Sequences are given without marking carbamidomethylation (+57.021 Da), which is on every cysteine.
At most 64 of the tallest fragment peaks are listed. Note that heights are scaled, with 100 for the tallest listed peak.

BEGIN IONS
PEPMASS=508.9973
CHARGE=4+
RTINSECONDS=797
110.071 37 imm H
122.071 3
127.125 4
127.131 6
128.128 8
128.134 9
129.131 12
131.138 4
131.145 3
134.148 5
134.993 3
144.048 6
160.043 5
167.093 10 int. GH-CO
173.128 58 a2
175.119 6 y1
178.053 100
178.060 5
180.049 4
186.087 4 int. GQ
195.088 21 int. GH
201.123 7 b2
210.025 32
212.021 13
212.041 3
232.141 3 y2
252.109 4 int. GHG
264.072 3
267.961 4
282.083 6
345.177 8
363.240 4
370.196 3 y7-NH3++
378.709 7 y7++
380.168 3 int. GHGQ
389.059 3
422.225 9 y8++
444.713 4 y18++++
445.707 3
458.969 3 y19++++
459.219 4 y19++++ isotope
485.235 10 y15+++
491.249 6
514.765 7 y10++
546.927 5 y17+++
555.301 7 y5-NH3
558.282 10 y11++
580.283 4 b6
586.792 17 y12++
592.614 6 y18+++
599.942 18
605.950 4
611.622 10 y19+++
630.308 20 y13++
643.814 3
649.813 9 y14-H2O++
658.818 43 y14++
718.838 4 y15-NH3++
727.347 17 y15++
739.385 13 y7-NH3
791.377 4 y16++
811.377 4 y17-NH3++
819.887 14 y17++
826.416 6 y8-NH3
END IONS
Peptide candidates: {"SLGHGQHGSGSGQSPSPSRGR": "confident"}
PTMs: none; Organism: Homo sapiens; Termini: one end was not made by the enzyme; Order not fixed by the main ion series: S1-L2, G12-Q13, P15-R19

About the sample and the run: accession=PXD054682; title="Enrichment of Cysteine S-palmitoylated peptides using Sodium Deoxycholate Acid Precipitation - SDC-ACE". Organisms in this study: Acyrthosiphon pisum and Mus musculus. The sample: material: tissue membrane protein fraction (pooled TMT mix of six tissues); tmt channels: kidney, heart, brain, liver, brown adipose tissue, white adipose tissue (2 replicates each), tissue mixture; extract: SDC-ACE enriched de-palmitoylated peptides; method: TMTpro labelling, high pH RP fractionation, Orbitrap Exploris 480, HCD; fraction: high pH fraction 03. Proteolysis: trypsin. Fragmented by HCD.